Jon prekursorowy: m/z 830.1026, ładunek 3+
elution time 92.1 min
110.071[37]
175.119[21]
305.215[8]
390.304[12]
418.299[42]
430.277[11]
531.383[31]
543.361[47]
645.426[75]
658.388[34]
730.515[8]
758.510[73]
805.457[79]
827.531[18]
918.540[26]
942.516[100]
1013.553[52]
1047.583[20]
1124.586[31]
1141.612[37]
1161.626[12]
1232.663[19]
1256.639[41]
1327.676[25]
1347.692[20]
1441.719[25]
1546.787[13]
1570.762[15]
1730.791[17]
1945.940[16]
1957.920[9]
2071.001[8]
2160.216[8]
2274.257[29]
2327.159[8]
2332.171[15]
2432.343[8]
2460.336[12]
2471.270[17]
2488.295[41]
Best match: (tmtpro)-IINLC(cam)ENADQAHFDLALAR [99%]
PTMs: a TMTpro tag on the N-terminus and carbamidomethylation on C5; Molecular formula: C102[13C]7H175N29[15N]2O33S; Calculated monoisotopic mass: 2487.2865 Da; Explained intensity: 90%; Backbone bonds with an ion: 16 of 18; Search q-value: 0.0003; Source protein: HEAT repeat containing 5B (Heatr5b, A0ABK0LGW6); Location: 1266-1284; Species: Rattus norvegicus; Precursor neutral mass: 2487.286 Da; Order not shown by the fragments: A16-A18
Labelled peaks:
175.119 y1
430.277 y4
543.361 y5
658.388 y6
805.457 y7
942.516 y8
1013.553 y9
1141.612 y10
1256.639 y11
1327.676 y12
1441.719 y13
1570.762 y14
1730.791 y15
1957.920 y17
2071.001 y18
418.299 b1
531.383 b2
645.426 b3
758.510 b4
918.540 b5
1047.583 b6
1161.626 b7
1232.663 b8
1347.692 b9
1546.787 b11
1945.940 b14
1124.586 y10-NH3
390.304 a1
730.515 a4
2488.295 precursor
110.071 H immonium
305.215 whole tag

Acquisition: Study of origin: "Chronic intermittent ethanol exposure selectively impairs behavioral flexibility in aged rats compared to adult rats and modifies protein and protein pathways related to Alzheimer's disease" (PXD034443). The sample was obtained from Rattus norvegicus. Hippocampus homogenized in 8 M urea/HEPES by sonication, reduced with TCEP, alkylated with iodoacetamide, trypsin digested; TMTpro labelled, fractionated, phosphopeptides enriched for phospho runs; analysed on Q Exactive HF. Recorded for this sample: material: hippocampus; time: young adult (8 weeks old at start); tmt mix: ethanol gavage and water gavage rats; fraction: 4. Proteins were digested with trypsin. Instrument: Q Exactive HF.